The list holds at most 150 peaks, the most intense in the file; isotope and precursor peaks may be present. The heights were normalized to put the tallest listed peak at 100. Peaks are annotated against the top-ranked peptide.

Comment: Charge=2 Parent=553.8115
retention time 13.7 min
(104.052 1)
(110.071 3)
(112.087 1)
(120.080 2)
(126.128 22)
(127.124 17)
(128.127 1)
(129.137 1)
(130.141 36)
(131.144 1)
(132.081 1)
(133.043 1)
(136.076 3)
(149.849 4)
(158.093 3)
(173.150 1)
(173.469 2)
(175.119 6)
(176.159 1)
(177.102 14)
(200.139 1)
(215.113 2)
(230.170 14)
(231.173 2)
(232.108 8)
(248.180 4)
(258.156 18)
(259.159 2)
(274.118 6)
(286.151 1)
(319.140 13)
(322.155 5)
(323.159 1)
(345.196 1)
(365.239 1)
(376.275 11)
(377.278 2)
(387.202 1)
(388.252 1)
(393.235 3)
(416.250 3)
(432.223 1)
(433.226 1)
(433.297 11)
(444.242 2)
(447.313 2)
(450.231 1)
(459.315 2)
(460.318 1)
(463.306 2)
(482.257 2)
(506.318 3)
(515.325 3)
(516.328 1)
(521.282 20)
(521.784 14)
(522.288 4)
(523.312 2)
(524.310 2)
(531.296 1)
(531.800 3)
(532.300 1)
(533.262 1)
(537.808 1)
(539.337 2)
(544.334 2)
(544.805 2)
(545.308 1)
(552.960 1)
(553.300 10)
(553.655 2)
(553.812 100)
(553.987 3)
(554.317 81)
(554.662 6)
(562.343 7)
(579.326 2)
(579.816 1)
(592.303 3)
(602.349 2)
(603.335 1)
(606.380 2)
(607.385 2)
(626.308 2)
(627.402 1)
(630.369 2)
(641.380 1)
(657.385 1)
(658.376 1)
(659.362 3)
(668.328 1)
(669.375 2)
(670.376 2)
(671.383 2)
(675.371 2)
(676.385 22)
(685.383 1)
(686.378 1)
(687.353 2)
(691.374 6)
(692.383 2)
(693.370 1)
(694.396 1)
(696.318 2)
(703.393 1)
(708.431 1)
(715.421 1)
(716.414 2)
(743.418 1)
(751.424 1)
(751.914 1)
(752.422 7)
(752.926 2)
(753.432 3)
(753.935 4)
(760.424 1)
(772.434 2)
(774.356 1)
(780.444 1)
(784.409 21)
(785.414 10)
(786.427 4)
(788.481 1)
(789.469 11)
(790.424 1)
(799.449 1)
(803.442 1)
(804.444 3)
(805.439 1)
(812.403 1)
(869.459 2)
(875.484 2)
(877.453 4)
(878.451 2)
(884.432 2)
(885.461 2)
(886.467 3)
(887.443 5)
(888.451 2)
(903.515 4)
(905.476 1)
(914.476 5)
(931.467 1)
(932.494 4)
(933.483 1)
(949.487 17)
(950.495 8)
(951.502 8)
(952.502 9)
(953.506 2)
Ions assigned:
175.119 → y1
592.303 → y6
691.374 → y7
416.250 → b1
515.325 → b2
602.349 → b3
703.393 → b4
804.444 → b5
875.484 → b6
932.494 → b7
158.093 → y1-NH3
215.113 → y2-NH3
286.151 → y3-NH3
387.202 → y4-NH3
685.383 → b4-H2O
786.427 → b5-H2O
388.252 → a1
544.805 → parent-H2O++
553.812 → parent++
112.087 → imm R-NH3
230.170 → cleaved tag
126.128 → tag reporter
127.124 → tag reporter
128.127 → tag reporter
129.137 → tag reporter
130.141 → tag reporter
131.144 → tag reporter
231.173 → cleaved tag isotope
516.328 → b2 isotope
545.308 → parent-H2O++ isotope
554.317 → parent++ isotope
692.383 → y7 isotope
Rank 1: (+229.16)-WVSTTAGR
How sure: 0.90
Also possible: n/a
Theoretical neutral mass: 1105.6083 Da; Matched intensity: 43%; Protein match: EGF-like domain-containing protein (CHLRE_08g379800v5, A0A2K3DHY6); Residues: 54-61

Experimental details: The sample under study is from Chlamydomonas reinhardtii. Conditions of this sample: material: extracellular vesicles from culture medium. Digestion of the proteins employed trypsin. Run on Orbitrap Fusion, fragmented with HCD.